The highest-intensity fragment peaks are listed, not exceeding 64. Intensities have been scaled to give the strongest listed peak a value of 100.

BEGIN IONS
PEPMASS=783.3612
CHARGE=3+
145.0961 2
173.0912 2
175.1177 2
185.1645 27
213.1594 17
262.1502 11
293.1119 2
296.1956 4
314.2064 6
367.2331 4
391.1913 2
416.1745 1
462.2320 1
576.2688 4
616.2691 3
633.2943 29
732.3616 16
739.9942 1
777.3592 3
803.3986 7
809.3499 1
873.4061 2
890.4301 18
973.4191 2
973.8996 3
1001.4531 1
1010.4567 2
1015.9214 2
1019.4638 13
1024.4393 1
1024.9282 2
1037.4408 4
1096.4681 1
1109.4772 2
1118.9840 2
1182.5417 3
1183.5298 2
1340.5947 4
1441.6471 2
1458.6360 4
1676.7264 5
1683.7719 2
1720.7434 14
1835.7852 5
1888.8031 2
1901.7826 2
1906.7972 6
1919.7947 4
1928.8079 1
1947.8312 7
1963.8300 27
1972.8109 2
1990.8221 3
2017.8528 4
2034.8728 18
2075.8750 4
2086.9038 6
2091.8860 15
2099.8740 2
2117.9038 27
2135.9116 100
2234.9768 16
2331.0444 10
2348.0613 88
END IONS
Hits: no reliable match
Neutral mass: 2347.062 Da

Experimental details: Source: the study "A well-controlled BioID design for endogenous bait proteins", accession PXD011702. Taxonomy: Homo sapiens. Recorded for this sample: strain: HCT116; material: cells; treatment: doxorubicin and biotin; dose: doxorubicin 1 µM; biotin 50 µM; time: 24 h; medium: McCoy's 5A with dialyzed FBS; extract: streptavidin enrichment of biotinylated proteins. Peptides were produced with trypsin as the protease. The spectra were recorded on Q Exactive. Multiply charged fragments may be listed at their singly charged m/z, since the data were charge-deconvoluted.